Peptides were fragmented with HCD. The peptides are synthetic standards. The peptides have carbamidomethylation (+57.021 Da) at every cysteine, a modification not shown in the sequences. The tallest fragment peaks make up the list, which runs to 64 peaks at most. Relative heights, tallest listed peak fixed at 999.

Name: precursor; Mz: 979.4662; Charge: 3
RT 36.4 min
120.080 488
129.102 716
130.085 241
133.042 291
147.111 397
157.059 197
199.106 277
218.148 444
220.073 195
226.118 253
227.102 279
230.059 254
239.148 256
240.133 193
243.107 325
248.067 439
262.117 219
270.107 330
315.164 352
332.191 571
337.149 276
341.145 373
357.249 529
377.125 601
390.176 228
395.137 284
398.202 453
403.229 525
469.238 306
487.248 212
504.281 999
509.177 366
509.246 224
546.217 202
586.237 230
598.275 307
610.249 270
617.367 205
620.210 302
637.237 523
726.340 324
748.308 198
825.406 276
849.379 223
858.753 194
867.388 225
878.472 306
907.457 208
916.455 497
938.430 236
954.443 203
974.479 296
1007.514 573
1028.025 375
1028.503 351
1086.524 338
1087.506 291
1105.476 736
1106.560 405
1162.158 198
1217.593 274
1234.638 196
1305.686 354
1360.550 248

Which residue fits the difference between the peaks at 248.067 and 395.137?
Observed 147.070, residue mass 147.068, matched to phenylalanine (F).

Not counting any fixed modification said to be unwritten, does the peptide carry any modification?
No, there is none to report.

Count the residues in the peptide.
It has 26 residues.

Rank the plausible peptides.
#1 CSFNQKPQDPGDKEAQVENFITANAK (prob. 0.99)

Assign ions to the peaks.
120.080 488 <Imm-F>
129.102 716 <y1-H2O+>
130.085 241 <y1-NH3+>
133.042 291 <a1+>
147.111 397 <y1+>
157.059 197 <unknown>
199.106 277 <unknown>
218.148 444 <y2+>
220.073 195 <a2+>
226.118 253 <int. PQ>
227.102 279 <unknown>
230.059 254 <b2-H2O+>
239.148 256 <unknown>
240.133 193 <unknown>
243.107 325 <int. NQ>
248.067 439 <b2+>
262.117 219 <int. FN>
270.107 330 <int. DPG>
315.164 352 <y3-NH3+>
332.191 571 <y3+>
337.149 276 <unknown>
341.145 373 <int. PQD>
357.249 529 <unknown>
377.125 601 <b3-H2O+>
390.176 228 <int. FNQ>
395.137 284 <b3+>
398.202 453 <int. PGDK>
403.229 525 <y4+>
469.238 306 <int. KPQD>
487.248 212 <y5-NH3+>
504.281 999 <y5+>
509.177 366 <b4+>
509.246 224 <unknown>
546.217 202 <unknown>
586.237 230 <unknown>
598.275 307 <unknown>
610.249 270 <unknown>
617.367 205 <y6+>
620.210 302 <b5-NH3+>
637.237 523 <b5+>
726.340 324 <unknown>
748.308 198 <b6-NH3+>
825.406 276 <unknown>
849.379 223 <unknown>
858.753 194 <unknown>
867.388 225 <unknown>
878.472 306 <y8+>
907.457 208 <y17-H2O++>
916.455 497 <y17++>
938.430 236 <unknown>
954.443 203 <unknown>
974.479 296 <unknown>
1007.514 573 <y9+>
1028.025 375 <unknown>
1028.503 351 <unknown>
1086.524 338 <y20++>
1087.506 291 <unknown>
1105.476 736 <b9+>
1106.560 405 <unknown>
1162.158 198 <unknown>
1217.593 274 <y11-NH3+>
1234.638 196 <y11+>
1305.686 354 <y12+>
1360.550 248 <unknown>

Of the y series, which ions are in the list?
y1, y2, y3, y4, y5, y6, y8, y9, y11, y12, y17 and y20.

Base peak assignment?
The peak at m/z 504.281 is the ion y5+, which here means the last 5 residues (TANAK), charge 1+.